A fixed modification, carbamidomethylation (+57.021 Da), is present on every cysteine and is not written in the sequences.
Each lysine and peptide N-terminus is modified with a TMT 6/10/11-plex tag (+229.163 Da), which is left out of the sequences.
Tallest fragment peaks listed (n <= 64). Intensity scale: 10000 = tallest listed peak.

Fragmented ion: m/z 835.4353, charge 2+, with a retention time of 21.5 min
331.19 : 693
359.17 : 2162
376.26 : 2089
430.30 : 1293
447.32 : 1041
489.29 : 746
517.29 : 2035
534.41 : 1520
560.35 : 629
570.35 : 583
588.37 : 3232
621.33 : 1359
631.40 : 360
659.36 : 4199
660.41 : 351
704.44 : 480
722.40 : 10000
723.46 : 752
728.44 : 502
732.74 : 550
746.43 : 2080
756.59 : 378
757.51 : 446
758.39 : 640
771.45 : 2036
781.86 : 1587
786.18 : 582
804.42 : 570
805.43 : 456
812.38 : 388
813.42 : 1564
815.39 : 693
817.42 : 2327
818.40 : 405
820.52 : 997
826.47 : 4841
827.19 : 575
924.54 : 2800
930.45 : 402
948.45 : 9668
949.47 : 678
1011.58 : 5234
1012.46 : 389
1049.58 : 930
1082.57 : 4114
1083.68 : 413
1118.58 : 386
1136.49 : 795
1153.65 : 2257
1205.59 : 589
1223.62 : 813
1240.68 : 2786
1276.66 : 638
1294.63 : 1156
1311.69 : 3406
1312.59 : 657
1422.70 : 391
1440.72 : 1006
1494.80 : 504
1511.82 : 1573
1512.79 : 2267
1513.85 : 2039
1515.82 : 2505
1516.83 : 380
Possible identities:
* EASAASSDTSSAK, probability 99%
Calculated mass: 1668.8572 Da; Error: -0.7 ppm; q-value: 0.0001; From protein: Microtubule-associated serine/threonine-protein kinase 4 (MAST4, O15021); Organism: Homo sapiens; Observed mass: 1668.856 Da
Identified fragments: y1 = 376.26, y2 = 447.32, y3 = 534.41, y4 = 621.33, y5 = 722.40, y7 = 924.54, y8 = 1011.58, y9 = 1082.57, y10 = 1153.65, y11 = 1240.68, y12 = 1311.69, b1 = 359.17, b2 = 430.30, b3 = 517.29, b4 = 588.37, b5 = 659.36, b6 = 746.43, b8 = 948.45, b9 = 1049.58, b11 = 1223.62, b12 = 1294.63, y5-H2O = 704.44, y6-NH3 = 820.52, b4-H2O = 570.35, b6-H2O = 728.44, b7-H2O = 815.39, b8-H2O = 930.45, b10-H2O = 1118.58, b11-H2O = 1205.59, b12-H2O = 1276.66, a1 = 331.19, a3 = 489.29, a4 = 560.35, a5 = 631.40, prec-H2O(2+) = 826.47, b5 13C = 660.41, y5 13C = 723.46, b8 13C = 949.47, y8 13C = 1012.46, y9 13C = 1083.68, y12 13C = 1312.59

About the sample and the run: Species of origin: Homo sapiens. Experimental condition: fraction: 5. Protein digestion was performed with trypsin. Fragmentation: CID; instrument: Orbitrap Fusion Lumos. MS2 resolution: low (0.5 m/z tolerance).